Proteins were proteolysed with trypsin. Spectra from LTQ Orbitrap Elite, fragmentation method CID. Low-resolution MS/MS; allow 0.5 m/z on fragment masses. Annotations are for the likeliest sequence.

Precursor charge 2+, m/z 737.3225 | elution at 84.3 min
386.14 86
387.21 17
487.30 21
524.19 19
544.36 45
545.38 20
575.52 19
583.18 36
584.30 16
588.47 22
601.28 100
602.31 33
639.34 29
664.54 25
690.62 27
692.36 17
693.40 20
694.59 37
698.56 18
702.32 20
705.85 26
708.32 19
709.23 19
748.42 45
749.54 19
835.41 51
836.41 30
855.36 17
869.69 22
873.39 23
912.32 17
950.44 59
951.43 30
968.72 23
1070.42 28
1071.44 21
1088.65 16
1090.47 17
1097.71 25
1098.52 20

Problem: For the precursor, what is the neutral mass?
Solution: 1472.630 Da [(m/z − 1.00728) × 2].

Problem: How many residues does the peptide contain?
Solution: Residues: 14.

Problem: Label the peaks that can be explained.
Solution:
601.28 y(6)
386.14 y(3)
950.44 y(9)
835.41 y(8)
748.42 y(7)
544.36 y(5)
602.31 y(6) isotope
836.41 y(8) isotope
951.43 y(9) isotope
639.34 b(6)
1070.42 b(11)-H2O
873.39 b(8)
487.30 y(4)
1071.44 b(11)-H2O isotope
545.38 y(5) isotope
749.54 y(7) isotope
708.32 b(7)-H2O
524.19 b(5)
387.21 y(3) isotope
855.36 b(8)-H2O
912.32 b(9)-H2O

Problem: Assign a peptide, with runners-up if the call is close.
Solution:
1) GFGDFDSFGGTPNR	very high

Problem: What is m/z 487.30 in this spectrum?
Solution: The ion at m/z 487.30 is y(4), corresponding to the last 4 residues (TPNR), charge 1+.

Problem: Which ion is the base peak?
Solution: Assignment for m/z 601.28: y(6), i.e. the last 6 residues (GGTPNR), charge 1+.